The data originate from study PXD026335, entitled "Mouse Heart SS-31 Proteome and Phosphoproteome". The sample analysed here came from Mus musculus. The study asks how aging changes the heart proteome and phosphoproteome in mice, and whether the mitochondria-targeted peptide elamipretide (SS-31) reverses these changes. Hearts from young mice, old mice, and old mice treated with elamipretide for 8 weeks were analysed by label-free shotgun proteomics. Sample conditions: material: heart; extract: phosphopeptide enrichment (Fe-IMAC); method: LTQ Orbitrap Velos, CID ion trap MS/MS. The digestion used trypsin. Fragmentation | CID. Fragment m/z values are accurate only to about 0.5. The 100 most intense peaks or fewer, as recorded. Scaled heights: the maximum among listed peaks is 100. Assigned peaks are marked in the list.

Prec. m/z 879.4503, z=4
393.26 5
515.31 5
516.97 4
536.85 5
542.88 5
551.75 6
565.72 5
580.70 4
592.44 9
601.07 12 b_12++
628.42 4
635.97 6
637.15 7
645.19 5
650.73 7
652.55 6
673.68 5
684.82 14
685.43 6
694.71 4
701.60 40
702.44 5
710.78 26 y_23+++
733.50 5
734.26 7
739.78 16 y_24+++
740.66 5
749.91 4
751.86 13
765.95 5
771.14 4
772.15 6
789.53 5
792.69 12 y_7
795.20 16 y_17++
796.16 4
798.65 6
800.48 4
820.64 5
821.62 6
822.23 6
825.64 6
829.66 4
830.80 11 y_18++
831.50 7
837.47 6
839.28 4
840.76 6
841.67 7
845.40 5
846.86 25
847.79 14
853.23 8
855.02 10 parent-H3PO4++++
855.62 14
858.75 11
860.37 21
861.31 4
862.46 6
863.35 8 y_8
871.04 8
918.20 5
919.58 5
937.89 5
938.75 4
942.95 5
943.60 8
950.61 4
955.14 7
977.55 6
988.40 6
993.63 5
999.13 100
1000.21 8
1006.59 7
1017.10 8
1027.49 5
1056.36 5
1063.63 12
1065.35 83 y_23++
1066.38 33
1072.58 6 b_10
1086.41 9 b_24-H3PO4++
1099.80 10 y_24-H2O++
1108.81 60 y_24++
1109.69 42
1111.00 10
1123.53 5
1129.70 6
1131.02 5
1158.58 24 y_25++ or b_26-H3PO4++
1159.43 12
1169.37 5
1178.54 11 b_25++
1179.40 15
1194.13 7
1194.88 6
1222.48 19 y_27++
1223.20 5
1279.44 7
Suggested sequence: AHSS[+79.9663]PASLQLGAVSPGTLTASGVVSGPAAAPAAQHLR
Estimated probability: 0.75
Competing matches: AHS[+79.9663]SPASLQLGAVSPGTLTASGVVSGPAAAPAAQHLR (prob. 0.20); AHSSPAS[+79.9663]LQLGAVSPGTLTASGVVSGPAAAPAAQHLR (prob. 0.05)
Localization is not certain.
Protein: Transcriptional coactivator YAP1 (Yap1, P46938)
Position in protein: 110-146
Observed mass: 3513.772 Da